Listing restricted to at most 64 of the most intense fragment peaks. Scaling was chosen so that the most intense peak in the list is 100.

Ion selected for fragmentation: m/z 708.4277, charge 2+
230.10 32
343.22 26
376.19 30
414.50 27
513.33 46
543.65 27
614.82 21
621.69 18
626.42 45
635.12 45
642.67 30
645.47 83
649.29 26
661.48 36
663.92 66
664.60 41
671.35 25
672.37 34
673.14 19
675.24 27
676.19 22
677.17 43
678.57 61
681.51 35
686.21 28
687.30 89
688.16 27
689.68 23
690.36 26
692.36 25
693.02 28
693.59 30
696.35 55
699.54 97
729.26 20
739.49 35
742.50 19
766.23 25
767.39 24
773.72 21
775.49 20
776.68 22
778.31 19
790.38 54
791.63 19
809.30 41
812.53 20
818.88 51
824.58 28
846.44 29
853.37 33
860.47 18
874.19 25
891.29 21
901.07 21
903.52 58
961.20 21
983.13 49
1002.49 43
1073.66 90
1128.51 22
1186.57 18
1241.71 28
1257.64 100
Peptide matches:
1. [TMT6plex]-IAVLLGGTSAER (prob. 0.99)
Molecular formula: C59[13C]4H111N16[15N]O19
Theoretical neutral mass: 1414.8347 Da
Mass error: +4.4 ppm
Matched intensity: 25%
Bond coverage: 6 of 11
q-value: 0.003
Protein: D-alanine--D-alanine ligase B (ddlB, Q8X9Y6)
Position in protein: 5-16
Fragment matches: {"p-H2O++": 699.54, "y11": 1073.66, "y9": 903.52, "y8": 790.38, "b3": 513.33, "b4": 626.42, "y7": 677.17, "y10": 1002.49, "b5": 739.49, "b11": 1241.71, "b1": 343.22}

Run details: Sample origin: Escherichia coli. Recorded for this sample: strain: DH5-alpha; material: cell lysate digest; medium: LB broth. The enzyme used for digestion was trypsin. MS2 spectra: CID, acquired on Orbitrap Fusion. Fragment tolerance: 0.5 m/z.